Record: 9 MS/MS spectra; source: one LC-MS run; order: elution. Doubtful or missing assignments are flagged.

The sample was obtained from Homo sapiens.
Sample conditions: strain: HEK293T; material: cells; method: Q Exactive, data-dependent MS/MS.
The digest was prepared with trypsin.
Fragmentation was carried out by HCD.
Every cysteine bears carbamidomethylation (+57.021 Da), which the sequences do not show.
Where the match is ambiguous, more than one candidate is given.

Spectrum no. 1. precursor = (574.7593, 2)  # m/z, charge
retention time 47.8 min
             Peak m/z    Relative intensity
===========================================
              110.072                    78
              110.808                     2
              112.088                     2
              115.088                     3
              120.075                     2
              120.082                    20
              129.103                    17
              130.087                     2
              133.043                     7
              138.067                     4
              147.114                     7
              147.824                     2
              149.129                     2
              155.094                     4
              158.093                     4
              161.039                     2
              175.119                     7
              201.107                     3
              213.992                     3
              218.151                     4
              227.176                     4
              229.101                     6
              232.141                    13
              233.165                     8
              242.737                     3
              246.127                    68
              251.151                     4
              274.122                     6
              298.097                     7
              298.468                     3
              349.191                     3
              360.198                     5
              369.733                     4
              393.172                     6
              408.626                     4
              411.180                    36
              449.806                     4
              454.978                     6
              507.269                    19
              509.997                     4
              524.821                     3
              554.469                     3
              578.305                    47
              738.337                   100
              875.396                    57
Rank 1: CLHCAFQGR (99%)
Interpreted peaks:
  175.119 y1
  232.141 y2
  360.198 y3
  507.269 y4
  578.305 y5
  738.337 y6
  875.396 y7
  274.122 b2
  411.180 b3
  158.093 y1-17
  393.172 b3-18
  133.043 a1
  246.127 a2
  251.151 int LH
  298.097 int HC
  110.072 Imm-H
  112.088 Imm-R-17
  120.082 Imm-F

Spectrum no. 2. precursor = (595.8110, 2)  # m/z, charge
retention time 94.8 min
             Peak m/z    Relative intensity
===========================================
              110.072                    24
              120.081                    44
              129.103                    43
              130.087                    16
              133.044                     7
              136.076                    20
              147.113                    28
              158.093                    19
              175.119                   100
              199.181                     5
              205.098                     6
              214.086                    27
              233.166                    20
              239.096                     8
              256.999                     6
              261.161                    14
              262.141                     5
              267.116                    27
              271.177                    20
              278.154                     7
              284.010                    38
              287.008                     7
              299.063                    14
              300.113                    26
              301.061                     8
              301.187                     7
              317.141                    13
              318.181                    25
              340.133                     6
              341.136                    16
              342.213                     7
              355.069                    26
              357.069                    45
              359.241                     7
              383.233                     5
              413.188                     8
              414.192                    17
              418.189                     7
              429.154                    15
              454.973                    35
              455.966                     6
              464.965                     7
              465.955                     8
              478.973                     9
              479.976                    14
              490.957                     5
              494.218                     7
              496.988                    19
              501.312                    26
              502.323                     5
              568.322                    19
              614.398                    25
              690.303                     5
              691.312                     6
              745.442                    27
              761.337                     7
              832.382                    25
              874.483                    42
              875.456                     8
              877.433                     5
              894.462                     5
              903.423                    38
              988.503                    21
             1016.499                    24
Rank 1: CREMLAAALR (99%)
Interpreted peaks:
  175.119 y1
  359.241 y3
  501.312 y5
  614.398 y6
  745.442 y7
  874.483 y8
  317.141 b2
  690.303 b5
  761.337 b6
  832.382 b7
  903.423 b8
  1016.499 b9
  158.093 y1-17
  271.177 y2-17
  342.213 y3-17
  300.113 b2-17
  429.154 b3-17
  133.044 a1
  418.189 a3
  988.503 a9

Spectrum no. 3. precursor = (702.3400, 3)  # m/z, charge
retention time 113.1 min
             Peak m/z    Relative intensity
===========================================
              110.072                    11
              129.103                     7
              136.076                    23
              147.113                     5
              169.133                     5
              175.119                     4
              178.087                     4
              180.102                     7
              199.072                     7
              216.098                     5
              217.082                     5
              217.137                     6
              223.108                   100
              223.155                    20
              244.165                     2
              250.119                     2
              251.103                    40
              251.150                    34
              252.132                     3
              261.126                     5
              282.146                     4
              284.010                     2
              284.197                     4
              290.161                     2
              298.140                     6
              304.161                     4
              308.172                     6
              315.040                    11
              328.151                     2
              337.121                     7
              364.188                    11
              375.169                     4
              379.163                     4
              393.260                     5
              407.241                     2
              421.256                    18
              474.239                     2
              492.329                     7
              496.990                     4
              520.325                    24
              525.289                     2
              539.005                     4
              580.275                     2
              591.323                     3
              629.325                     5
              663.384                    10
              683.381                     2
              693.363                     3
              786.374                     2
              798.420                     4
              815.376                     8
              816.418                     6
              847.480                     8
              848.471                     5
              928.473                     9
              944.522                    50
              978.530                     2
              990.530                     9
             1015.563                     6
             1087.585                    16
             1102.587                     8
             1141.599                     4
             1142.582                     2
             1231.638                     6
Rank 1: SYLMTNYESAPPSPQYKK isolated at M+1 (75%); SYLMTN[Deamidated]YESAPPSPQYKK (15%)
Either deamidation, or the instrument picked a heavier isotope.
Interpreted peaks under the best match:
  147.113 y1
  663.384 y5
  847.480 y7
  944.522 y8
  1015.563 y9
  1102.587 y10
  1231.638 y11
  251.103 b2
  364.188 b3
  129.103 y1-18
  223.108 a2
  199.072 int ES-18
  216.098 int TN
  217.082 int ES
  282.146 int PPS
  379.163 int TNY
  136.076 Imm-Y

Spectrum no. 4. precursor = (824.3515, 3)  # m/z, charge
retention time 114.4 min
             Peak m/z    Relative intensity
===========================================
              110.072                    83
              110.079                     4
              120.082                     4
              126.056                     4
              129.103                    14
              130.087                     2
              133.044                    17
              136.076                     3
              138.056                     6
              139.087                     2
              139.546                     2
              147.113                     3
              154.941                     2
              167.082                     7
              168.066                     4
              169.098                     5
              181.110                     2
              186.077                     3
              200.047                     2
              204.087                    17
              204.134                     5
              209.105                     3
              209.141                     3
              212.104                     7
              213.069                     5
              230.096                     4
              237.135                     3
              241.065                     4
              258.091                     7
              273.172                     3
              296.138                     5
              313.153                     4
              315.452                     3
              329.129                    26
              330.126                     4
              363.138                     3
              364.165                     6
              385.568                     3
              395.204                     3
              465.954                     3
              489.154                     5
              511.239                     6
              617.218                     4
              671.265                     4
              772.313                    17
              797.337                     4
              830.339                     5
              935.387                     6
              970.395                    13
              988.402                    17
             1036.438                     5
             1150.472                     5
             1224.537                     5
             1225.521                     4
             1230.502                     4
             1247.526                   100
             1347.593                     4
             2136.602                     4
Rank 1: CPACQNVSAHVPNTYTCFCGK (99%)
Interpreted peaks:
  147.113 y1
  204.134 y2
  364.165 y3
  511.239 y4
  671.265 y5
  772.313 y6
  935.387 y7
  1036.438 y8
  1150.472 y9
  1247.526 y10
  258.091 b2
  329.129 b3
  489.154 b4
  617.218 b5
  830.339 b7
  988.402 b9
  1224.537 b11
  129.103 y1-18
  130.087 y1-17
  1230.502 y10-17
  970.395 b9-18
  133.044 a1
  230.096 a2
  169.098 int PA
  181.110 int AH-28
  209.105 int AH
  209.141 int HV-28
  212.104 int PN
  237.135 int HV
  296.138 int SAH
  313.153 int PNT
  395.204 int VSAH
  110.072 Imm-H
  120.082 Imm-F
  136.076 Imm-Y

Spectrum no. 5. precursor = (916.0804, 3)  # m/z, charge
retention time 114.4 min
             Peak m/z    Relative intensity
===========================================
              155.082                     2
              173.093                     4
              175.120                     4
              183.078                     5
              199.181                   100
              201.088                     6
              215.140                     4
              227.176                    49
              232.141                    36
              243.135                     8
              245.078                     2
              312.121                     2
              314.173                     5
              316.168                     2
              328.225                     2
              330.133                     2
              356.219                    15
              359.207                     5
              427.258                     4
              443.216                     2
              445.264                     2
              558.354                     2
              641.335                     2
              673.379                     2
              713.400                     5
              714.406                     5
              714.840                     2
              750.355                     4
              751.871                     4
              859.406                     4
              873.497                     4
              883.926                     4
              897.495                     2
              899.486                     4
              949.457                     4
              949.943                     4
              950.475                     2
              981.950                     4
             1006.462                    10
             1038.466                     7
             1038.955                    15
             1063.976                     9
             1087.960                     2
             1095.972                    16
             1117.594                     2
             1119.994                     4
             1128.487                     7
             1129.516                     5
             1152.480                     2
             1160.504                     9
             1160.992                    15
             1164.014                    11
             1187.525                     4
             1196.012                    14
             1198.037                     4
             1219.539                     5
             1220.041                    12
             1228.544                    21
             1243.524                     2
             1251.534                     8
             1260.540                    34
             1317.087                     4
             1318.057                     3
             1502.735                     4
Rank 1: LIEAEDNM[Oxidation]NCQMSNITVTYRDGR (45%); LIEAEDNMNCQM[Oxidation]SNITVTYRDGR (45%)
Same sequence; the site is what is uncertain.
Interpreted peaks under the best match:
  175.120 y1
  232.141 y2
  641.335 y11^2
  1038.466 y17^2
  1095.972 y18^2
  1160.504 y19^2
  1196.012 y20^2
  1260.540 y21^2
  1317.087 y22^2
  227.176 b2
  356.219 b3
  427.258 b4
  243.135 y4-18^2
  750.355 y6-17
  950.475 y8-17
  1006.462 y17-64^2
  1063.976 y18-64^2
  1164.014 y20-64^2
  1187.525 y20-17^2
  1228.544 y21-64^2
  1251.534 y21-18^2
  199.181 a2
  328.225 a3
  173.093 int EA-28
  183.078 int EA-18
  201.088 int EA
  215.140 int IT
  245.078 int ED
  312.121 int EAE-18
  314.173 int IEA
  330.133 int EAE
  443.216 int IEAE

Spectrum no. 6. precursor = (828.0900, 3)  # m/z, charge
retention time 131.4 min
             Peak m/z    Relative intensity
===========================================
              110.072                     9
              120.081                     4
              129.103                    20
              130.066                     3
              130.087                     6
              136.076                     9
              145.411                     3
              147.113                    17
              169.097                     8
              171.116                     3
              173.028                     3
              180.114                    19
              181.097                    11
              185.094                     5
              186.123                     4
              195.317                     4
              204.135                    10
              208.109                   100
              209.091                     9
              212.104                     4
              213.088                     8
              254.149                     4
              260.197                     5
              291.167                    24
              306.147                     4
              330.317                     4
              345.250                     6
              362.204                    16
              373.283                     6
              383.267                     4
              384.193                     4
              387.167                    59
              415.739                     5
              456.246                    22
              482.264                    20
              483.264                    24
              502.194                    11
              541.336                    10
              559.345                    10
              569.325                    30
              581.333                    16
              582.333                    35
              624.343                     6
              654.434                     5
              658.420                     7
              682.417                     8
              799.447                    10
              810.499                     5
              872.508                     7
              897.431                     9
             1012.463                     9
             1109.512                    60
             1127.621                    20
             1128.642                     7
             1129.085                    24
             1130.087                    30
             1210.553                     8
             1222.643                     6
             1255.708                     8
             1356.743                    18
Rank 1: QPPPSIRLPSAQTPN[Deamidated]GTDYVASGK (90%)
Interpreted peaks:
  147.113 y1
  204.135 y2
  291.167 y3
  362.204 y4
  624.343 y6
  897.431 y9
  1012.463 y10
  1109.512 y11
  1210.553 y12
  1129.085 y22^2
  129.103 y1-18
  130.087 y1-17
  186.123 y2-18
  208.109 b2-18
  209.091 b2-17
  306.147 b3-17
  872.508 b8-17
  1127.621 b11-17
  1356.743 b13-17
  185.094 int PS
  213.088 int PN[Deamidated]
  136.076 Imm-Y

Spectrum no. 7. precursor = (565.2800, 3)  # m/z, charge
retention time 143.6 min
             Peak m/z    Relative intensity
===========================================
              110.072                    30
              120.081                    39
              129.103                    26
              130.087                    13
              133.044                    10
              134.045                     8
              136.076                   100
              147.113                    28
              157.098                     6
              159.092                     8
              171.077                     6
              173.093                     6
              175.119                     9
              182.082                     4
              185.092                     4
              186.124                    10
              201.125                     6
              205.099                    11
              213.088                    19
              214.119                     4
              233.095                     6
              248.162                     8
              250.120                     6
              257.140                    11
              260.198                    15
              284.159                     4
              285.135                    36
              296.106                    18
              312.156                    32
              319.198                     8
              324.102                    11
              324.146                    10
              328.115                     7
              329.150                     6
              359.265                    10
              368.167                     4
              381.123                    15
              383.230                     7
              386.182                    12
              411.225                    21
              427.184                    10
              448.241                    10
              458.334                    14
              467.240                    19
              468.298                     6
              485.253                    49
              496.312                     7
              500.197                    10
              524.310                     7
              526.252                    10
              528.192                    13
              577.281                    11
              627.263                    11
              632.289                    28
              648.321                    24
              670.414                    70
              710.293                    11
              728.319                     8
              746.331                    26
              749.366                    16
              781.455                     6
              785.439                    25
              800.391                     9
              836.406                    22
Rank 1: HFTVM[Oxidation]NYDPDVVLK (99%)
Interpreted peaks:
  147.113 y1
  260.198 y2
  359.265 y3
  458.334 y4
  670.414 y6
  785.439 y7
  285.135 b2
  386.182 b3
  485.253 b4
  632.289 b5
  746.331 b6
  129.103 y1-18
  130.087 y1-17
  467.240 b4-18
  728.319 b6-18
  257.140 a2
  185.092 int DP-28
  201.125 int TV
  213.088 int DP
  312.156 int PDV
  328.115 int DPD
  411.225 int PDVV
  427.184 int DPDV
  524.310 int PDVVL
  110.072 Imm-H
  120.081 Imm-F
  136.076 Imm-Y

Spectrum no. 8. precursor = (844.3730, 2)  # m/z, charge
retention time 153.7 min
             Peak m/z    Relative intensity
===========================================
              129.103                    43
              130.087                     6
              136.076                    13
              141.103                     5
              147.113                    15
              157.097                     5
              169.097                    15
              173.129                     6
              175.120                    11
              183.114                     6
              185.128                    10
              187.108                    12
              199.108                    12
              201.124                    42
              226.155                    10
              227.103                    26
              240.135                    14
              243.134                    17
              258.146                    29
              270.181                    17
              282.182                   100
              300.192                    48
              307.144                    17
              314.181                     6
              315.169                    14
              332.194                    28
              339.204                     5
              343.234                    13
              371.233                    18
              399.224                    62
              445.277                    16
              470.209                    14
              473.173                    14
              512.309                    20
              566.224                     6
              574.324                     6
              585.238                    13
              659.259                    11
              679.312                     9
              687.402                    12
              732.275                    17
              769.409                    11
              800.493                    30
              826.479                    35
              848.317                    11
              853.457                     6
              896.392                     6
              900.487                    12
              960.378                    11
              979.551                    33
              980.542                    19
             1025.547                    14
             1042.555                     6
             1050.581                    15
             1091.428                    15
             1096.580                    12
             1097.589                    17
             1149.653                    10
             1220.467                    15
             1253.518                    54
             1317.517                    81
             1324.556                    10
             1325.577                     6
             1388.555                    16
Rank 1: LSVAPEMDIM[Oxidation]DYCK (99%)
Interpreted peaks:
  147.113 y1
  307.144 y2
  470.209 y3
  585.238 y4
  732.275 y5
  960.378 y7
  1091.428 y8
  1220.467 y9
  1317.517 y10
  659.259 y10^2
  1388.555 y11
  201.124 b2
  300.192 b3
  371.233 b4
  129.103 y1-18
  130.087 y1-17
  1253.518 y10-64
  1324.556 y11-64
  183.114 b2-18
  282.182 b3-18
  173.129 a2
  343.234 a4
  240.135 int SVA-18
  258.146 int SVA
  473.173 int PEMD
  136.076 Imm-Y

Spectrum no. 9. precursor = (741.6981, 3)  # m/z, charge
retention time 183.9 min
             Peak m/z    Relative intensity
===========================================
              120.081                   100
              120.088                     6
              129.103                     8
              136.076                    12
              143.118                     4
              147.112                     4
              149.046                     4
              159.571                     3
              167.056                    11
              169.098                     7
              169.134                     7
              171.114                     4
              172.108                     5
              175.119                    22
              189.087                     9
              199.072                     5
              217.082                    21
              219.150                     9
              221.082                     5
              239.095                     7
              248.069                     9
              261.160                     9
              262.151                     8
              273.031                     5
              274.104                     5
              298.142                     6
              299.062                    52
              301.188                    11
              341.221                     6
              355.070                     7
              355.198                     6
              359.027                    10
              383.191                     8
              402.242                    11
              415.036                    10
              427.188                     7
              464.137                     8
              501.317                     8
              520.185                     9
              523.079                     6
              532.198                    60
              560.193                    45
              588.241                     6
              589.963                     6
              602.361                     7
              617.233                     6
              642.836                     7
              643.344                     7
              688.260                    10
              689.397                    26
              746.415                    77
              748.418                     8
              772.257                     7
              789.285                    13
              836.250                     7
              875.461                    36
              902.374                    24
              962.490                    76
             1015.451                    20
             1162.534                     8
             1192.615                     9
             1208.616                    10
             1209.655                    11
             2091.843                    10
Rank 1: SCGTNPDGIIFVSEGSTVNLR (99%)
Interpreted peaks:
  175.119 y1
  402.242 y3
  501.317 y4
  602.361 y5
  689.397 y6
  746.415 y7
  875.461 y8
  962.490 y9
  1208.616 y11
  248.069 b2
  520.185 b5
  617.233 b6
  789.285 b8
  902.374 b9
  1015.451 b10
  1162.534 b11
  772.257 b8-17
  143.118 int GI-28
  171.114 int GI
  189.087 int ST
  199.072 int SE-18
  217.082 int SE
  261.160 int IF
  274.104 int SEG
  383.191 int PDGI
  643.344 int PDGIIF
  120.081 Imm-F